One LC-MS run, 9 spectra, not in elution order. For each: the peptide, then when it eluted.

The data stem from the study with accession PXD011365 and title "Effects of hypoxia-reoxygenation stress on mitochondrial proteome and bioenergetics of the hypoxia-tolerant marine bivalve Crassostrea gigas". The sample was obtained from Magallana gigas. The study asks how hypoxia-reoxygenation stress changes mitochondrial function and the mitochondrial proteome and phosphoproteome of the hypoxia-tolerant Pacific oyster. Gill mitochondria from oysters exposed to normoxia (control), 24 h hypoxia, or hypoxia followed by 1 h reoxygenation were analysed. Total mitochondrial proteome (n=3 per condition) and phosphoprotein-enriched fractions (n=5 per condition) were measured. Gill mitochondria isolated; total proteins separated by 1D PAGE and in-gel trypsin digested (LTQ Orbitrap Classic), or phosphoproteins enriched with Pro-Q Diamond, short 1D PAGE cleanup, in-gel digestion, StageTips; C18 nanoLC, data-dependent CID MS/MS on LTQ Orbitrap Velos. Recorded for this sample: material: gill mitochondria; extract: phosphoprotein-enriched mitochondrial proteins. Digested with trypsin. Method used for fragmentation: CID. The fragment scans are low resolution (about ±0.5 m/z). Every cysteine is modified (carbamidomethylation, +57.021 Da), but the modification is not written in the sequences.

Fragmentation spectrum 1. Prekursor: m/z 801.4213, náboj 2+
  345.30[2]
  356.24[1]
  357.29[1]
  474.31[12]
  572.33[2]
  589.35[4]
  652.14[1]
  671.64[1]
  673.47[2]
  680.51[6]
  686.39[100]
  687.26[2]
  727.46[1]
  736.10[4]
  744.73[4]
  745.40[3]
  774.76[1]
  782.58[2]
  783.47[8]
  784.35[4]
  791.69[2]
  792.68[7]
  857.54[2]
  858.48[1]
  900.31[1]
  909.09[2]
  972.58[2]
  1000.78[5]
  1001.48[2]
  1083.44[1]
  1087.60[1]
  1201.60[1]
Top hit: (ac)-AEGTNDDLATAILKK
Probability: 99%
Marked peaks:
  345.30[2] unknown
  356.24[1] unknown
  357.29[1] unknown
  474.31[12] unknown
  572.33[2] unknown
  589.35[4] unknown
  652.14[1] unknown
  671.64[1] unknown
  673.47[2] y6
  680.51[6] y13++
  686.39[100] unknown
  687.26[2] unknown
  727.46[1] unknown
  736.10[4] y14-H2O++
  744.73[4] unknown
  745.40[3] unknown
  774.76[1] unknown
  782.58[2] unknown
  783.47[8] unknown
  784.35[4] unknown
  791.69[2] unknown
  792.68[7] precursor-H2O++
  857.54[2] y8
  858.48[1] unknown
  900.31[1] unknown
  909.09[2] unknown
  972.58[2] y9
  1000.78[5] unknown
  1001.48[2] unknown
  1083.44[1] unknown
  1087.60[1] unknown
  1201.60[1] unknown
Recorded at 97.1 min

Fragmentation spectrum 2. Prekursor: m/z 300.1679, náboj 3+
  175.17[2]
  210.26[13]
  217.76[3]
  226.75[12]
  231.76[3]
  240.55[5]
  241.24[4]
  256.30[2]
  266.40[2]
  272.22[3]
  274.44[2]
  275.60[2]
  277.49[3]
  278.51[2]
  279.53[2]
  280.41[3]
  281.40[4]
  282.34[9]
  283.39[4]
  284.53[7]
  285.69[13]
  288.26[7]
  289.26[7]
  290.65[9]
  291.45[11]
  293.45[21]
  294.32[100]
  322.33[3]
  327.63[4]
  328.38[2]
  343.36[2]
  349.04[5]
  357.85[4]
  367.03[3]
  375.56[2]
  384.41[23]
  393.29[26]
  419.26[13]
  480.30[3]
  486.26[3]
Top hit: IAHGTPFR
Probability: 99%
Marked peaks:
  175.17[2] y1
  210.26[13] y3++
  217.76[3] unknown
  226.75[12] unknown
  231.76[3] unknown
  240.55[5] unknown
  241.24[4] unknown
  256.30[2] unknown
  266.40[2] unknown
  272.22[3] unknown
  274.44[2] unknown
  275.60[2] unknown
  277.49[3] unknown
  278.51[2] unknown
  279.53[2] unknown
  280.41[3] unknown
  281.40[4] unknown
  282.34[9] unknown
  283.39[4] unknown
  284.53[7] unknown
  285.69[13] unknown
  288.26[7] unknown
  289.26[7] unknown
  290.65[9] unknown
  291.45[11] unknown
  293.45[21] unknown
  294.32[100] unknown
  322.33[3] unknown
  327.63[4] unknown
  328.38[2] unknown
  343.36[2] unknown
  349.04[5] unknown
  357.85[4] unknown
  367.03[3] unknown
  375.56[2] unknown
  384.41[23] y7-H2O++
  393.29[26] y7++
  419.26[13] y3
  480.30[3] b5
  486.26[3] unknown
Recorded at 19.4 min

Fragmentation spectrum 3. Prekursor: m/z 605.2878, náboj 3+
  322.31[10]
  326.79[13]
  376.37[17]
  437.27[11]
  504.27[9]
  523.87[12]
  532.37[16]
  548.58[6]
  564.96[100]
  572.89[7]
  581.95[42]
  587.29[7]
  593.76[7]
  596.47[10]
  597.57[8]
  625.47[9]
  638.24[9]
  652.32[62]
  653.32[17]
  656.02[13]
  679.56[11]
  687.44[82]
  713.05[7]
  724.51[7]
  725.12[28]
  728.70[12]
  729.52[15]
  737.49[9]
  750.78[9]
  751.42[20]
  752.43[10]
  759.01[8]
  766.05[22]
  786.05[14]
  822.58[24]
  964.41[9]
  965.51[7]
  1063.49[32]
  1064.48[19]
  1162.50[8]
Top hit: GILGYTEDDVVSQDFR
Probability: 90%
Marked peaks:
  322.31[10] y2
  326.79[13] y5++
  376.37[17] y6++
  437.27[11] y3
  504.27[9] b5
  523.87[12] unknown
  532.37[16] unknown
  548.58[6] unknown
  564.96[100] unknown
  572.89[7] b11-H2O++
  581.95[42] b11++
  587.29[7] b6-H2O
  593.76[7] unknown
  596.47[10] y10-H2O++
  597.57[8] unknown
  625.47[9] b12++
  638.24[9] unknown
  652.32[62] y5
  653.32[17] y5 13C
  656.02[13] y11++
  679.56[11] unknown
  687.44[82] unknown
  713.05[7] unknown
  724.51[7] unknown
  725.12[28] unknown
  728.70[12] unknown
  729.52[15] unknown
  737.49[9] y12++
  750.78[9] unknown
  751.42[20] y6
  752.43[10] y6 13C
  759.01[8] unknown
  766.05[22] y13++
  786.05[14] unknown
  822.58[24] y14++
  964.41[9] b9
  965.51[7] y8
  1063.49[32] b10
  1064.48[19] b10 13C
  1162.50[8] b11
Recorded at 116.0 min

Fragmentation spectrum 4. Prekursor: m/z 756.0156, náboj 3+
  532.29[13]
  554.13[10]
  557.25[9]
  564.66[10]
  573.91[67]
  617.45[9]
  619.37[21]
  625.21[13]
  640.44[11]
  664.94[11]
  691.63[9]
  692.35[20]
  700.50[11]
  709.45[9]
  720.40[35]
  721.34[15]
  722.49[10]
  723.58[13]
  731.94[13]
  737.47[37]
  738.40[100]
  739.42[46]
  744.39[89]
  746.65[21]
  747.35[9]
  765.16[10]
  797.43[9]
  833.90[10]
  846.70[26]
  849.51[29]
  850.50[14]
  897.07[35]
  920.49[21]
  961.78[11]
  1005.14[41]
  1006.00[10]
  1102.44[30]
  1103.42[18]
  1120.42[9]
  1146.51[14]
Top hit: EQSETSENKSPEAETSGTINK
Probability: 99%
Marked peaks:
  532.29[13] y5
  554.13[10] unknown
  557.25[9] b5-H2O
  564.66[10] unknown
  573.91[67] y11++
  617.45[9] y12++
  619.37[21] y6
  625.21[13] unknown
  640.44[11] unknown
  664.94[11] unknown
  691.63[9] unknown
  692.35[20] unknown
  700.50[11] b13-H2O++
  709.45[9] b13++
  720.40[35] y7
  721.34[15] y7 13C
  722.49[10] unknown
  723.58[13] unknown
  731.94[13] unknown
  737.47[37] unknown
  738.40[100] y14++
  739.42[46] unknown
  744.39[89] unknown
  746.65[21] unknown
  747.35[9] unknown
  765.16[10] unknown
  797.43[9] unknown
  833.90[10] unknown
  846.70[26] y16++
  849.51[29] y8
  850.50[14] y8 13C
  897.07[35] y17++
  920.49[21] y9
  961.78[11] y18++
  1005.14[41] y19++
  1006.00[10] unknown
  1102.44[30] b10-H2O
  1103.42[18] b10-H2O 13C
  1120.42[9] b10
  1146.51[14] y11
Recorded at 28.1 min

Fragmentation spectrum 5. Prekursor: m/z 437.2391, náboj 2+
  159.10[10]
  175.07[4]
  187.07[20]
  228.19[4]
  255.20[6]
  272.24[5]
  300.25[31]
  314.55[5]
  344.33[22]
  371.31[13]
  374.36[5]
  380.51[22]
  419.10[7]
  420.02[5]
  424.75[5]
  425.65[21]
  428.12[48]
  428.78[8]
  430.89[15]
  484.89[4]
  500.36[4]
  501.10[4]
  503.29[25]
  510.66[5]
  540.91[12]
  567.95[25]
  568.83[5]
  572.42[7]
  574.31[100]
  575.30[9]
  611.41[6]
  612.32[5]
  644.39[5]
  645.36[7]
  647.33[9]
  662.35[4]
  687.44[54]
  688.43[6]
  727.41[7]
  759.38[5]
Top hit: DALAEAGVK
Probability: 95%
Marked peaks:
  159.10[10] a2
  175.07[4] unknown
  187.07[20] b2
  228.19[4] y2-H2O
  255.20[6] unknown
  272.24[5] a3
  300.25[31] b3
  314.55[5] unknown
  344.33[22] y7++
  371.31[13] b4
  374.36[5] y4
  380.51[22] unknown
  419.10[7] unknown
  420.02[5] unknown
  424.75[5] unknown
  425.65[21] unknown
  428.12[48] precursor-H2O++
  428.78[8] unknown
  430.89[15] unknown
  484.89[4] unknown
  500.36[4] b5
  501.10[4] unknown
  503.29[25] y5
  510.66[5] unknown
  540.91[12] unknown
  567.95[25] unknown
  568.83[5] unknown
  572.42[7] unknown
  574.31[100] y6
  575.30[9] y6 13C
  611.41[6] unknown
  612.32[5] unknown
  644.39[5] unknown
  645.36[7] unknown
  647.33[9] unknown
  662.35[4] unknown
  687.44[54] y7
  688.43[6] y7 13C
  727.41[7] b8
  759.38[5] unknown
Recorded at 46.1 min

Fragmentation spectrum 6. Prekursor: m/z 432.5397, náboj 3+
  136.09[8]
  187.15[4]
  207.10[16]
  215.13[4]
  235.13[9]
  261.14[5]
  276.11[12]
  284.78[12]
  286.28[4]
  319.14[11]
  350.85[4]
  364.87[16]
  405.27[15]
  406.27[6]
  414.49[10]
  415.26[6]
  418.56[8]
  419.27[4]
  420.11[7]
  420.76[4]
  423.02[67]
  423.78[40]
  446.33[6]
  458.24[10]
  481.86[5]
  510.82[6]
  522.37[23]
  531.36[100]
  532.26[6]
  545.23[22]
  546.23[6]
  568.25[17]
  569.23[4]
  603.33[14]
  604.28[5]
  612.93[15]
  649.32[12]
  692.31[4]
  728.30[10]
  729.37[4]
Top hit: AYVHGAEYETR
Probability: 99%
Marked peaks:
  136.09[8] immonium Y
  187.15[4] unknown
  207.10[16] a2
  215.13[4] unknown
  235.13[9] b2
  261.14[5] unknown
  276.11[12] y2
  284.78[12] y4++
  286.28[4] unknown
  319.14[11] unknown
  350.85[4] unknown
  364.87[16] b7++
  405.27[15] y3
  406.27[6] unknown
  414.49[10] unknown
  415.26[6] unknown
  418.56[8] unknown
  419.27[4] unknown
  420.11[7] unknown
  420.76[4] unknown
  423.02[67] unknown
  423.78[40] unknown
  446.33[6] b8++
  458.24[10] unknown
  481.86[5] y8++
  510.82[6] b9++
  522.37[23] y9-H2O++
  531.36[100] y9++
  532.26[6] unknown
  545.23[22] unknown
  546.23[6] unknown
  568.25[17] y4
  569.23[4] y4 13C
  603.33[14] unknown
  604.28[5] unknown
  612.93[15] y10++
  649.32[12] unknown
  692.31[4] unknown
  728.30[10] b7
  729.37[4] b7 13C
Recorded at 26.9 min

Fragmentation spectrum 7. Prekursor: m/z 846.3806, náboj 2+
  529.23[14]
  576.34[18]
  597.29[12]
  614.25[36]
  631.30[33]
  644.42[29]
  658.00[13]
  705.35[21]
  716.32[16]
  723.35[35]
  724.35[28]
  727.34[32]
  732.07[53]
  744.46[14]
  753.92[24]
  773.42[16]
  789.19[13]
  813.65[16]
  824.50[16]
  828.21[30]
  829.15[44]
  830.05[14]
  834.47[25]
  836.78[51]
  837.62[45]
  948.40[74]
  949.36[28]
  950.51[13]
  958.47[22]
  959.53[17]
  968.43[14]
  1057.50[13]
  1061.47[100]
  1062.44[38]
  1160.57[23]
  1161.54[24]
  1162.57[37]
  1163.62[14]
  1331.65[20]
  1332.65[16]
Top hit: DNMGNVLNEEDTVNK
Probability: 99%
Marked peaks:
  529.23[14] unknown
  576.34[18] y5
  597.29[12] unknown
  614.25[36] b6-NH3
  631.30[33] b6
  644.42[29] unknown
  658.00[13] unknown
  705.35[21] y6
  716.32[16] a7
  723.35[35] unknown
  724.35[28] unknown
  727.34[32] b7-NH3
  732.07[53] y13++
  744.46[14] b7
  753.92[24] unknown
  773.42[16] unknown
  789.19[13] unknown
  813.65[16] unknown
  824.50[16] unknown
  828.21[30] unknown
  829.15[44] unknown
  830.05[14] unknown
  834.47[25] y7
  836.78[51] unknown
  837.62[45] unknown
  948.40[74] y8
  949.36[28] y8 13C
  950.51[13] unknown
  958.47[22] unknown
  959.53[17] unknown
  968.43[14] unknown
  1057.50[13] unknown
  1061.47[100] y9
  1062.44[38] y9 13C
  1160.57[23] y10
  1161.54[24] unknown
  1162.57[37] unknown
  1163.62[14] unknown
  1331.65[20] y12
  1332.65[16] y12 13C
Recorded at 76.0 min

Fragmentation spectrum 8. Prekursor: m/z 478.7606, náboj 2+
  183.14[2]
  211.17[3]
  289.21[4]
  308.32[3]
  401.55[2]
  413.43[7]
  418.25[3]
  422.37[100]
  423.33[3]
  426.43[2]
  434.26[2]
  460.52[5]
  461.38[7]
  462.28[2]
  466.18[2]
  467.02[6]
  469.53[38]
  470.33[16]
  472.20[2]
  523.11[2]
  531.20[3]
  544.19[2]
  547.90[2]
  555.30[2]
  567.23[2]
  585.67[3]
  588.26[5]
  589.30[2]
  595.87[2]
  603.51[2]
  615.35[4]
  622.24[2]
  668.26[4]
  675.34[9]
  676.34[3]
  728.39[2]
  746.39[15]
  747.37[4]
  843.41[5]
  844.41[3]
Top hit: IPASGLENR
Probability: 99%
Marked peaks:
  183.14[2] a2
  211.17[3] b2
  289.21[4] y2
  308.32[3] unknown
  401.55[2] unknown
  413.43[7] unknown
  418.25[3] y3
  422.37[100] y8++
  423.33[3] unknown
  426.43[2] unknown
  434.26[2] unknown
  460.52[5] unknown
  461.38[7] unknown
  462.28[2] unknown
  466.18[2] unknown
  467.02[6] unknown
  469.53[38] precursor-H2O++
  470.33[16] unknown
  472.20[2] unknown
  523.11[2] unknown
  531.20[3] y4
  544.19[2] unknown
  547.90[2] unknown
  555.30[2] unknown
  567.23[2] unknown
  585.67[3] unknown
  588.26[5] y5
  589.30[2] y5 13C
  595.87[2] unknown
  603.51[2] unknown
  615.35[4] unknown
  622.24[2] unknown
  668.26[4] b7
  675.34[9] y6
  676.34[3] y6 13C
  728.39[2] y7-H2O
  746.39[15] y7
  747.37[4] y7 13C
  843.41[5] y8
  844.41[3] y8 13C
Recorded at 30.8 min

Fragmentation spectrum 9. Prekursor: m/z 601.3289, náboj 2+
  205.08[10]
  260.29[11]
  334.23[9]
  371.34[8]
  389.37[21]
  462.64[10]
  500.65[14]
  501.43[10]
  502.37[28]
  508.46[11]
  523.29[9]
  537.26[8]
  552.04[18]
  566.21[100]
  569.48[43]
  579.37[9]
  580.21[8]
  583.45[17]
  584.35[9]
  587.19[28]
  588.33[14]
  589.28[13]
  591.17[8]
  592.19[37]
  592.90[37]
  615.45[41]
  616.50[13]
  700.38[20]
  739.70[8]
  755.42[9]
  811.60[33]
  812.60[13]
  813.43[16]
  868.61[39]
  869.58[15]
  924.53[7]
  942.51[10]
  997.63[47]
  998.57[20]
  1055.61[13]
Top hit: GM(ox)EGPVLLEIK
Probability: 99%
Marked peaks:
  205.08[10] b2
  260.29[11] y2
  334.23[9] b3
  371.34[8] y3-H2O
  389.37[21] y3
  462.64[10] unknown
  500.65[14] unknown
  501.43[10] unknown
  502.37[28] y4
  508.46[11] unknown
  523.29[9] unknown
  537.26[8] unknown
  552.04[18] unknown
  566.21[100] unknown
  569.48[43] unknown
  579.37[9] unknown
  580.21[8] unknown
  583.45[17] unknown
  584.35[9] unknown
  587.19[28] b6
  588.33[14] b6 13C
  589.28[13] unknown
  591.17[8] unknown
  592.19[37] precursor-H2O++
  592.90[37] unknown
  615.45[41] y5
  616.50[13] y5 13C
  700.38[20] b7
  739.70[8] unknown
  755.42[9] unknown
  811.60[33] y7
  812.60[13] y7 13C
  813.43[16] b8
  868.61[39] y8
  869.58[15] y8 13C
  924.53[7] b9-H2O
  942.51[10] b9
  997.63[47] y9
  998.57[20] y9 13C
  1055.61[13] b10
Recorded at 83.9 min